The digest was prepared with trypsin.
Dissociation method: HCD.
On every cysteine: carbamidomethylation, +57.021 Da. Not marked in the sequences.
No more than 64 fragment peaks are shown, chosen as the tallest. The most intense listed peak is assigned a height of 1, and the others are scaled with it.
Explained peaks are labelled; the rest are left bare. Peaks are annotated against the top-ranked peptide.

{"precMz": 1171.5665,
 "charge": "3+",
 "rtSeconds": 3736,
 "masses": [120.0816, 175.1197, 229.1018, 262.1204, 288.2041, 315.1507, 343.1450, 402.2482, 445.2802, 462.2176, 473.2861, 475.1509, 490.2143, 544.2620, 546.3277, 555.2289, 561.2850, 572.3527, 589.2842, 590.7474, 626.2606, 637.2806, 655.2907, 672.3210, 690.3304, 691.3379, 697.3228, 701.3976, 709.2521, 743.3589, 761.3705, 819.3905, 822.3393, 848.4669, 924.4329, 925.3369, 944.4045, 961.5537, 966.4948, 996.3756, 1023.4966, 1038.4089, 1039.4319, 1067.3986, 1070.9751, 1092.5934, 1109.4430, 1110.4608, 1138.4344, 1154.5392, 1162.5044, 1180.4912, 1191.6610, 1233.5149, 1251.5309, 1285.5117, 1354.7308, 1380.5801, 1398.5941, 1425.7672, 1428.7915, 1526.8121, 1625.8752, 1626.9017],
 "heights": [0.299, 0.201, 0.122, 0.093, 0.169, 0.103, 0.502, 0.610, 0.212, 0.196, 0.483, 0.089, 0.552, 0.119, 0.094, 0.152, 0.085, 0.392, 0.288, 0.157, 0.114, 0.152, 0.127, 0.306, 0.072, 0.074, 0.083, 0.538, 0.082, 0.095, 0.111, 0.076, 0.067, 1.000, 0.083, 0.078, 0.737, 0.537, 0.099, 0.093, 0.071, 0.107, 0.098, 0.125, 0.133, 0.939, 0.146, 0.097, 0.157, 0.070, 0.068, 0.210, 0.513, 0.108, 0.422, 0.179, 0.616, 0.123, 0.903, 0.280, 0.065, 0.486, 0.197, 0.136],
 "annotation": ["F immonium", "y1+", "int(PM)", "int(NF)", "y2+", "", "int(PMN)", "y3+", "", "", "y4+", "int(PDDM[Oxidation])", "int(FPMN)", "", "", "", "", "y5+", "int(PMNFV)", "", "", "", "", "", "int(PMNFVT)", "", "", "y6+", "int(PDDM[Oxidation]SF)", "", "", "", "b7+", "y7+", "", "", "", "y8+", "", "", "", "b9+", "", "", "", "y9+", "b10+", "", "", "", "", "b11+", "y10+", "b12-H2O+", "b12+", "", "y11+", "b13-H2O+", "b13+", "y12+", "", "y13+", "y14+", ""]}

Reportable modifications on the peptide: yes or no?
Yes, the peptide carries oxidation on M5.

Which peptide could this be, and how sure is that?
1) IPDDM[Oxidation]SFSEAAAFPMNFVTAYVMLFEVANLR (0.99)